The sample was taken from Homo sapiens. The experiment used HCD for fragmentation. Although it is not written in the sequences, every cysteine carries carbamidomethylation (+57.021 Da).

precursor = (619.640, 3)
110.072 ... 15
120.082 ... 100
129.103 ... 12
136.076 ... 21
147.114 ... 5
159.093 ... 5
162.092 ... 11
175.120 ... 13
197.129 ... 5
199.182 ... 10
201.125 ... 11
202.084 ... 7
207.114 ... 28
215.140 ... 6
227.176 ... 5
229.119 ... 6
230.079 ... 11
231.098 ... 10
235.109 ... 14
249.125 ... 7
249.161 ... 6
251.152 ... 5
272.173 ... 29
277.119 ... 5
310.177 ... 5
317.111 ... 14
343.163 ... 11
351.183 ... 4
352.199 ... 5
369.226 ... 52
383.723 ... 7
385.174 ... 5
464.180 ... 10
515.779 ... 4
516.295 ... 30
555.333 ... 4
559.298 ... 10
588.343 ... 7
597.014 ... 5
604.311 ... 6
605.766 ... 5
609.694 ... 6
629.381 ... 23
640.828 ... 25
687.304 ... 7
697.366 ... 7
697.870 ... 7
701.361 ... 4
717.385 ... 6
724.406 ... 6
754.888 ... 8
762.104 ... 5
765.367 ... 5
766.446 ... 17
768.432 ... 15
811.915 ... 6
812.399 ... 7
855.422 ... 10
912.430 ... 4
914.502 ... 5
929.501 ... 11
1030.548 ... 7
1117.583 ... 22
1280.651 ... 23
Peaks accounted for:
175.120: y1+
272.173: y2+
369.226: y3+
516.295: y4+
629.381: y5+
766.446: y6+
383.723: y6++
929.501: y7+
1030.548: y8+
515.779: y8++
1117.583: y9+
559.298: y9++
1280.651: y10+
640.828: y10++
697.366: y11++
754.888: y12++
855.422: y14++
235.109: b2+
464.180: b4+
352.199: y3-NH3+
605.766: b10-H2O++
207.114: a2+
201.125: internal DI-CO
202.084: internal SN
229.119: internal DI
230.079: internal ND
251.152: internal HL
317.111: internal SND
343.163: internal NDI
110.072: H immonium
120.082: F immonium
136.076: Y immonium
697.870: y11++ isotope
Sequence: FSNDIYSTYHLFPPR, 99%
Matched intensity: 74%; Source protein: m7GpppX diphosphatase (DCPS, Q96C86); Species: Homo sapiens; Precursor neutral mass: 1855.898 Da